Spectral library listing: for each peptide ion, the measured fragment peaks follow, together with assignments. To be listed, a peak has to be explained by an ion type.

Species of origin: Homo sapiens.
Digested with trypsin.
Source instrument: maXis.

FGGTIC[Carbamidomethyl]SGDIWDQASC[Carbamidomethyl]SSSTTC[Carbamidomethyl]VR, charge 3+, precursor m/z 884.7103
2176.863[18] y19,
1577.680[4] b15-H2O,
1508.658[31] b14,
1490.650[5] b14-H2O,
1458.608[7] y13,
1437.626[15] b13,
1419.595[4] b13-H2O,
1309.552[31] b12,
1291.562[7] b12-H2O,
1215.519[26] y11,
1198.497[7] y11-NH3,
1194.527[16] b11,
1176.513[7] b11-H2O,
1166.534[5] a11,
1144.475[100] y10,
1136.974[4] y20-NH3^2,
1126.462[3] y10-H2O,
1057.445[47] y9,
1008.448[38] b10,
990.439[12] b10-H2O,
980.447[3] a10,
897.411[56] y8,
895.369[8] b9,
879.372[10] y15^2,
878.704[4] prec-H2O^3,
822.836[11] y14^2,
810.374[37] y7,
723.345[38] y6,
672.289[7] y12^2,
618.271[8] b6-H2O,
608.265[5] y11^2,
535.266[25] y4,
476.252[18] b5,
458.240[12] b5-H2O,
434.219[18] y3,
363.167[4] b4,
345.155[8] b4-H2O,
302.116[4] int WD
Chance of being right: 0.99

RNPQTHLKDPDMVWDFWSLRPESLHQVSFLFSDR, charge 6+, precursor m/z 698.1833
2652.296[88] y21,
2466.225[39] y20,
2204.126[13] y18,
2018.040[17] y17,
1543.766[9] b25^2,
1532.762[34] b13,
1504.772[16] a13,
1433.690[100] b12,
1417.704[7] y12-H2O,
1415.670[20] b12-H2O,
1302.660[91] b11,
1284.640[13] b11-H2O,
1235.612[35] y10,
1225.107[3] y20-NH3^2,
1118.529[9] b18-H2O^2,
1098.561[20] y9,
1090.573[42] b9,
1080.548[7] y9-H2O,
1072.560[11] b9-H2O,
970.502[28] y8,
871.431[45] y7,
847.451[20] b7,
734.368[14] b6,
637.332[18] y5,
597.313[10] b5,
496.264[11] b4,
377.181[6] y3,
367.691[7] b6^2
Chance of being right: 0.99

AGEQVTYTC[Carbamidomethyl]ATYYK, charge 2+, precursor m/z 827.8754
1397.664[10] y11,
1380.618[5] y11-NH3,
1379.638[10] y11-H2O,
1269.589[28] y10,
1170.515[100] y9,
1152.503[5] y9-H2O,
1069.471[38] y8,
906.403[39] y7,
805.349[14] y6,
749.345[6] b7,
731.331[7] b7-H2O,
645.325[6] y5,
586.284[8] b6,
574.288[6] y4,
568.283[3] b6-H2O,
558.291[3] a6,
485.234[29] b5,
473.237[11] y3,
468.210[4] b5-NH3,
457.240[15] a5,
386.168[22] b4,
315.132[4] int GEQ,
310.178[4] y2,
258.109[6] b3
Chance of being right: 0.99

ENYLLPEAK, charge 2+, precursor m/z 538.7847
670.410[52] y6,
633.325[10] b5,
557.329[98] y5,
520.242[11] b4,
474.254[36] y8^2,
444.247[100] y4,
389.151[21] b3-H2O,
329.188[11] y3-H2O,
298.140[7] int PEA,
244.097[9] b2,
226.083[10] b2-H2O,
218.149[16] y2
Chance of being right: 0.99